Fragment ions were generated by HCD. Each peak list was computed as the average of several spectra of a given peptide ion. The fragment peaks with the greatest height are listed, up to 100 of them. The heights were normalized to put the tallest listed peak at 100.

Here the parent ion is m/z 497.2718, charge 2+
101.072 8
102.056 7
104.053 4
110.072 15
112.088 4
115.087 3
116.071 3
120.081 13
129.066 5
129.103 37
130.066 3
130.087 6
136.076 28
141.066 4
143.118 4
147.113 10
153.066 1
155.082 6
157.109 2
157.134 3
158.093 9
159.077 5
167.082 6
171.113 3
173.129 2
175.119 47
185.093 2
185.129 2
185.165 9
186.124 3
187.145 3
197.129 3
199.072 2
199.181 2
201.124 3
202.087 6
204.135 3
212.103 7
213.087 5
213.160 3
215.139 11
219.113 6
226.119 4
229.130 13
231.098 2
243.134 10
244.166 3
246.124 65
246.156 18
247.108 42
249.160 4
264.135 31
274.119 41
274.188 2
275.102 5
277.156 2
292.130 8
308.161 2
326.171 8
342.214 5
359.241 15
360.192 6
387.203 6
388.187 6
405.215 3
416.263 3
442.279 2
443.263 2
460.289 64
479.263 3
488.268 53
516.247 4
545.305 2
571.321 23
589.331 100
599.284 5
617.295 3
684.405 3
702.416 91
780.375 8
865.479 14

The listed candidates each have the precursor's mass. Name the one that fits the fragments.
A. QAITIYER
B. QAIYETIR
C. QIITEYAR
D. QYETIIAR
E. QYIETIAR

QYIETIAR, option E.

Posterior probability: 99%
Marked peaks: 175.119 -> y1+, 246.156 -> y2+, 359.241 -> y3+, 460.289 -> y4+, 589.331 -> y5+, 702.416 -> y6+, 865.479 -> y7+, 292.130 -> b2+, 405.215 -> b3+, 157.109 -> y1-H2O+, 158.093 -> y1-NH3+, 229.130 -> y2-NH3+, 342.214 -> y3-NH3+, 442.279 -> y4-H2O+, 443.263 -> y4-NH3+, 571.321 -> y5-H2O+, 684.405 -> y6-H2O+, 274.119 -> b2-H2O+, 275.102 -> b2-NH3+, 387.203 -> b3-H2O+, 388.187 -> b3-NH3+, 516.247 -> b4-H2O+, 617.295 -> b5-H2O+, 101.072 -> a1+, 264.135 -> a2+, 488.268 -> prec-H2O++, 157.134 -> int(IA-CO), 185.129 -> int(IA), 187.145 -> int(TI-CO), 197.129 -> int(TI-H2O), 213.087 -> int(ET-H2O), 215.139 -> int(TI), 231.098 -> int(ET), 243.134 -> int(IE), 249.160 -> int(YI-CO), 277.156 -> int(YI), 102.056 -> E immonium, 112.088 -> R-NH3 immonium, 136.076 -> Y immonium